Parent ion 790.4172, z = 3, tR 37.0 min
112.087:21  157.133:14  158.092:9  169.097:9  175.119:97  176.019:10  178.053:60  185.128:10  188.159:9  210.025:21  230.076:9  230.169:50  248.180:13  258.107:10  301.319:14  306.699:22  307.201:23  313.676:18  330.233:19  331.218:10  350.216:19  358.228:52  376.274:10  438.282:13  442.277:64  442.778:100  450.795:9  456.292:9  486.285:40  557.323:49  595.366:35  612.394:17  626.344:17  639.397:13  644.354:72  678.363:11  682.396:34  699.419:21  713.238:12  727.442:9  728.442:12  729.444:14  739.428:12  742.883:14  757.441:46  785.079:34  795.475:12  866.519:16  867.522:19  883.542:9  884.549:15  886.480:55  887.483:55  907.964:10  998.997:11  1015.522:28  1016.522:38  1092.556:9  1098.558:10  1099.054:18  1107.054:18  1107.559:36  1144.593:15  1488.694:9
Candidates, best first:
  [+229.1629]-QQASLEEQNNDALSPAIRR	99%
Molecular formula: C95[13C]4H166N31[15N]O35; Monoisotopic mass: 2368.2298 Da; Matched intensity: 61%; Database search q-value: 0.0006; Stretches of unproven order: Q8-D11, A12-L13, P15-I17
Interpreted peaks: imm R-17 112.09, internal AL-28 157.13, y1-17 158.09, internal PA 169.10, y1 175.12, internal AL 185.13, internal ND 230.08, cleaved tag 230.17, internal EQ 258.11, y5(2+) 306.70, a1 330.23, y2 331.22, y6(2+) 350.22, b1 358.23, internal PAIR 438.28, y8(2+) 442.28, b2 486.29, b3 557.32, y5-17 595.37, y5 612.39, b4-18 626.34, b4 644.35, y6-17 682.40, y6 699.42, a5 729.44, b5-18 739.43, b5 757.44, y7-17 795.48, y8-17 866.52, y8 883.54, b6 886.48, b6 iso1 887.48, b7 1015.52

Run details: The protease here was trypsin.